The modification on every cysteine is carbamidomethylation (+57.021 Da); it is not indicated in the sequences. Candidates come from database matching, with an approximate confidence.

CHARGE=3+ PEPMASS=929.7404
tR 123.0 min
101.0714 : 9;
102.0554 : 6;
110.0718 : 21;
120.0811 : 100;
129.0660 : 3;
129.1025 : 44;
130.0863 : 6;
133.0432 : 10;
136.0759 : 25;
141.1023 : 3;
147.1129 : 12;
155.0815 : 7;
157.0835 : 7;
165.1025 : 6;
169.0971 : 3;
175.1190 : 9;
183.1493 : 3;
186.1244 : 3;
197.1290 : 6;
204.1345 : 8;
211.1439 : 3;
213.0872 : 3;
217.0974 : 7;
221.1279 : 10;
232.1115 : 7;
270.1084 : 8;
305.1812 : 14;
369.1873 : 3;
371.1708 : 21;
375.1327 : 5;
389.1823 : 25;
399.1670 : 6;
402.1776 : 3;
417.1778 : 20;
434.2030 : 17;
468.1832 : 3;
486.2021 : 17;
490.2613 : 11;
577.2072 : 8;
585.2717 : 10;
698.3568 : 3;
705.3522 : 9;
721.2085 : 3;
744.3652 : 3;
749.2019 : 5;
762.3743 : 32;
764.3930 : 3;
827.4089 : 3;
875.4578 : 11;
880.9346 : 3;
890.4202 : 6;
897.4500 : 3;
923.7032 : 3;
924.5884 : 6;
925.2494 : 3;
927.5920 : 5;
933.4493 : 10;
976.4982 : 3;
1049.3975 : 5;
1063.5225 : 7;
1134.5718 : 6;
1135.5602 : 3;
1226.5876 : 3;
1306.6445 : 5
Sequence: (-17.03)-QGTFCVDCETYHTAASTLGSQGQTGK 0.99
Calculated monoisotopic mass: 2786.1912 Da
Mass error: +2.9 ppm
Cleavages seen: 12 of 25
From protein: Mediator of RNA polymerase II transcription subunit 20 (MED20, Q9H944)
Measured neutral mass: 2786.199 Da
Order not shown by the fragments: Q1-T3, V6-A14, A15-S16, S20-Q21, G22-Q23
Fragment matches:
101.0714 → immonium Q
102.0554 → immonium E
110.0718 → immonium H
120.0811 → immonium F
129.1025 → y1-H2O
130.0863 → y1-NH3
133.0432 → immonium C(cam)
136.0759 → immonium Y
147.1129 → y1
186.1244 → y2-H2O
204.1345 → y2
270.1084 → b3
305.1812 → y3
375.1327 → internal CVD
389.1823 → a4
399.1670 → b4-H2O
402.1776 → internal TYH
417.1778 → b4
490.2613 → y5
577.2072 → b5
705.3522 → y7
744.3652 → y8-H2O
762.3743 → y8
875.4578 → y9
976.4982 → y10
1134.5718 → y12

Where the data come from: Organism: Homo sapiens. Sample details: material: peripheral blood mononuclear cells; treatment: inflammatory stimulation; extract: nuclear proteins; method: Q Exactive LC-MS/MS. Protein digestion was performed with trypsin. The data were collected using HCD fragmentation.